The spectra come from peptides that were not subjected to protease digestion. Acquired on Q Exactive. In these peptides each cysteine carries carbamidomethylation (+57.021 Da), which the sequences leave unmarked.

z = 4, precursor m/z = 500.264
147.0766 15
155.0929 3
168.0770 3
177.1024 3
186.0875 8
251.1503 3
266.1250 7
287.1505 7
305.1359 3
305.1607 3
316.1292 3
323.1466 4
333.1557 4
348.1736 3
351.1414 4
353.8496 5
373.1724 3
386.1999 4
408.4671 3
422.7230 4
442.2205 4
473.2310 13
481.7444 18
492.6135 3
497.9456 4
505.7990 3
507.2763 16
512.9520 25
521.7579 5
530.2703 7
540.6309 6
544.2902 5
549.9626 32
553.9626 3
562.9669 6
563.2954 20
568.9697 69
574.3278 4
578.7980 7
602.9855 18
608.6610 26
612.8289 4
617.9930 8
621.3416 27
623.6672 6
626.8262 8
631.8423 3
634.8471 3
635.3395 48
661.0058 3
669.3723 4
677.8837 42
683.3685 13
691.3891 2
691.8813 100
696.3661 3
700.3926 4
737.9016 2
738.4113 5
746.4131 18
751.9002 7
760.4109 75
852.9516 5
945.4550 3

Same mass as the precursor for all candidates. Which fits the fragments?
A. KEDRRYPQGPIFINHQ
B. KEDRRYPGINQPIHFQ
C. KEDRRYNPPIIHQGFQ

Option C. Matched b and y ions by option: 3 for A, 7 for B and 15 for C.

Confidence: high
Marked peaks: 147.08 (y1); 186.09 (int(QG)); 251.15 (int(IH)); 266.13 (int(HQ)); 323.15 (int(HQG)); 333.16 (y3-H2O); 353.85 (b8+++); 373.17 (b3); 386.20 (b9+++); 473.23 (b7-NH3++); 481.74 (b7++); 507.28 (b12+++); 521.76 (b8-NH3++); 530.27 (b8++); 549.96 (b13+++); 568.97 (b14+++); 578.80 (b9++); 617.99 (b15+++); 626.83 (b10-NH3++); 635.34 (b10++); 683.37 (b11-NH3++); 691.88 (b11++); 751.90 (b12-NH3++); 760.41 (b12++); 852.95 (b14++); 945.46 (b7-NH3)